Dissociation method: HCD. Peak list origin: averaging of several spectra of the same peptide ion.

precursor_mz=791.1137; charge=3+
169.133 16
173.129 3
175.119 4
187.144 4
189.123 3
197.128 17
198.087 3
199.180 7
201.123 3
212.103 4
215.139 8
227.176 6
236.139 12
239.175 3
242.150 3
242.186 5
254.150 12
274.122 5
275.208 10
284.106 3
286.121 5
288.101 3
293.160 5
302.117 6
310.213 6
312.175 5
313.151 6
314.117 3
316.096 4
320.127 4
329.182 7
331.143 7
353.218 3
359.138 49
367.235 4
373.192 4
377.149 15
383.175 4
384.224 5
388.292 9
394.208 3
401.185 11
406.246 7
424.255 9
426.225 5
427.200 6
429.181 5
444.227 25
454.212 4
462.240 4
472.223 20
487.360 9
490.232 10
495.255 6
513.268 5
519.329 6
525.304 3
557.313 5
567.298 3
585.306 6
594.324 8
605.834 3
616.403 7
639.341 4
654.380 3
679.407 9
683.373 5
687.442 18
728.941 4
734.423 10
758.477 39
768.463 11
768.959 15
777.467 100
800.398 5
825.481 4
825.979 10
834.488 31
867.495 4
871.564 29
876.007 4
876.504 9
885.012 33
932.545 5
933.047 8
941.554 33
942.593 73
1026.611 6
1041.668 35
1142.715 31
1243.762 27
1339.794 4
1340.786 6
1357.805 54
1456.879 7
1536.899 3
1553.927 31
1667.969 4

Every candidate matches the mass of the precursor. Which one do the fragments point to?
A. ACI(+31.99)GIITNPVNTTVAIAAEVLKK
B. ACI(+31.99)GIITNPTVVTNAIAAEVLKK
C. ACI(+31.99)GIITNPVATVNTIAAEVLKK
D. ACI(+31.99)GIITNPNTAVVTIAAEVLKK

Answer: A, ACI(+31.99)GIITNPVNTTVAIAAEVLKK. The b and y ion matches total 25 for A, 20 for B, 21 for C and 19 for D.

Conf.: high, 99%
Interpreted peaks: 169.133 (int(PV-CO)), 173.129 (int(TV-CO)), 187.144 (int(IT-CO)), 197.128 (int(PV)), 199.180 (int(II-CO)), 201.123 (int(TV)), 212.103 (int(NP)), 215.139 (int(IT)), 227.176 (int(II)), 242.186 (int(LK)), 275.208 (y2), 302.117 (b3-H2O), 313.151 (int(TNP)), 320.127 (b3), 329.182 (int(ITN)), 359.138 (b4-H2O), 377.149 (b4), 388.292 (y3), 462.240 (a5), 472.223 (b5-H2O), 487.360 (y4), 490.232 (b5), 513.268 (int(PVNTT)), 585.306 (b6-H2O), 616.403 (y5), 679.407 (y13++), 687.442 (y6), 728.941 (y14++), 758.477 (y7), 768.463 (y15-H2O++), 768.959 (y15-NH3++), 777.467 (y15++), 800.398 (b8-H2O), 825.481 (y16-H2O++), 825.979 (y16-NH3++), 834.488 (y16++), 871.564 (y8), 876.007 (y17-H2O++), 876.504 (y17-NH3++), 885.012 (y17++), 932.545 (y18-H2O++), 933.047 (y18-NH3++), 941.554 (y18++), 942.593 (y9), 1026.611 (y20++), 1041.668 (y10), 1142.715 (y11), 1243.762 (y12), 1339.794 (y13-H2O), 1340.786 (y13-NH3), 1357.805 (y13), 1456.879 (y14), 1536.899 (y15-NH3), 1553.927 (y15), 1667.969 (y16)